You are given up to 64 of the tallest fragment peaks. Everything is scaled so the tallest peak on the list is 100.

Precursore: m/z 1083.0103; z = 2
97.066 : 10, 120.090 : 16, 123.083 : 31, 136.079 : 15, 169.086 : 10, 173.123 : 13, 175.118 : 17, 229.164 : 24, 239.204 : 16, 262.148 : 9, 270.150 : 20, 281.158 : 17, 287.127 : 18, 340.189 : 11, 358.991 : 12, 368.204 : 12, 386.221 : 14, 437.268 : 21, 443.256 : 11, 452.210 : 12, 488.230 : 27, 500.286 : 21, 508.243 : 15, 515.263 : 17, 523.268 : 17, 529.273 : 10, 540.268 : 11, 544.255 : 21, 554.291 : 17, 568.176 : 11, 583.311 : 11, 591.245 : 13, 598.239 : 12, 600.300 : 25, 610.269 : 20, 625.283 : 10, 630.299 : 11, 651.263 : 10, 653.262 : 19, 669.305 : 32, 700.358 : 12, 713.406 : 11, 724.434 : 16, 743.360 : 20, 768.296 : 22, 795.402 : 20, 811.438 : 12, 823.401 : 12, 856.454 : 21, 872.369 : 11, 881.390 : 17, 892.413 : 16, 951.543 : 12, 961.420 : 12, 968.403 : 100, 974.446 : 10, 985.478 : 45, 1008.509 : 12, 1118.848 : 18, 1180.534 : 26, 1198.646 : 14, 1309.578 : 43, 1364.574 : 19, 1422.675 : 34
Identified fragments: y1 +R (175.118) | y2 +S (262.148) | y5 +DEM[Oxidation] (653.262) | y8 +SDI (968.403) | y10 +VL (1180.534) | y11 +E (1309.578) | y12 +L (1422.675) | b7 (743.360) | b8 +L (856.454) | b9 +E (985.478)
Best candidate: GQTVEDLLEVLSDIDEM[Oxidation]SR (high, 90%)
PTMs: oxidation on M17; Formula: C89H149N23O37S; Theoretical neutral mass: 2164.0205 Da; Explained intensity: 28%; Bonds covered: 7 of 18; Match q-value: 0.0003; Protein match: Integrator complex subunit 1 (INTS1, Q8N201); Taxon: Homo sapiens; Precursor neutral mass: 2164.006 Da

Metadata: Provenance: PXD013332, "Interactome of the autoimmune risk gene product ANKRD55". The sample was sourced from Homo sapiens. Recorded for this sample: strain: HEK293; material: cells; genotype: overexpression of FLAG-ANKRD55 isoform 001; extract: total protein extract, FLAG immunoprecipitate; method: nanoLC-MS/MS, LTQ Orbitrap XL, DDA CID. Protein digestion was performed with trypsin. The method of fragmentation was CID.